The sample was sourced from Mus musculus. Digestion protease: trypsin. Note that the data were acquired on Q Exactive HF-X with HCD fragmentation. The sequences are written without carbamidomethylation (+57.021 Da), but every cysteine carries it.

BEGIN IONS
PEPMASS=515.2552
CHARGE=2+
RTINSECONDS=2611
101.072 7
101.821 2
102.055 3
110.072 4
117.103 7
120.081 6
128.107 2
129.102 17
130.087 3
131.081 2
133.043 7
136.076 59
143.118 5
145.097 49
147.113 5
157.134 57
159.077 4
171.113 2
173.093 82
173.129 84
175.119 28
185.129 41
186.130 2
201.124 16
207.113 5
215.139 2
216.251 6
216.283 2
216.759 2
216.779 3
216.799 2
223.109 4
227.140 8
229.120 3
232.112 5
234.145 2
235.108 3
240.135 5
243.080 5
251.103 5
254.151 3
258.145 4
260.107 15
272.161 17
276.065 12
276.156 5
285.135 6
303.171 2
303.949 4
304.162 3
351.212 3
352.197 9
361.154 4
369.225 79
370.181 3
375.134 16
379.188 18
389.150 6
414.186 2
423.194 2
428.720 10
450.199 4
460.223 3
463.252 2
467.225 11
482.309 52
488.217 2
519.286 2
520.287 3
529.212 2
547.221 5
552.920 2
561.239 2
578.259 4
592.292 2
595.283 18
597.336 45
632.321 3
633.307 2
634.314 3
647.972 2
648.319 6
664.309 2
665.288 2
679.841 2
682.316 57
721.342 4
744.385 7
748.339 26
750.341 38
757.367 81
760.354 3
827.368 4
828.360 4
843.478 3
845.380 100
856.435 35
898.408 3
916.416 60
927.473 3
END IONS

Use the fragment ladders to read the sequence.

The precursor at m/z 515.2552, charge 2+, has a neutral mass of 1028.496 Da.

y ions: C-terminus first, starting mass water plus a proton (19.018):
y1 175.119: +156.101 = R
y2 304.162: +129.043 = E
y3 467.225: +163.063 = Y
y4 595.283: +128.058 = Q
y5 682.316: +87.033 = S
y6 845.380: +163.064 = Y
y7 916.416: +71.036 = A
From the last y ion to the whole peptide (MH+): 113.09 = L/I

Match: IAYSQYER, calculated mass 1028.493 Da. The mass differences alone cannot distinguish L from I.

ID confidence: 99%
Annotated peaks: 101.072 = imm(Q); 102.055 = imm(E); 136.076 = imm(Y); 157.134 = a2; 175.119 = y1; 185.129 = b2; 186.130 = b2 M+1; 304.162 = y2; 414.186 = y6-18^2; 423.194 = y6^2; 450.199 = y3-17; 467.225 = y3; 578.259 = y4-17; 595.283 = y4; 664.309 = y5-18; 665.288 = y5-17; 682.316 = y5; 827.368 = y6-18; 828.360 = y6-17; 845.380 = y6; 898.408 = y7-18; 916.416 = y7
Likely co-fragmented peptide: TAVCDIPPR [z=2] - 173.093 = b2; 272.161 = b3; 369.225 = y3; 482.309 = y4; 547.221 = b5; 597.336 = y5; 757.367 = y6; 856.435 = y7; 927.473 = y8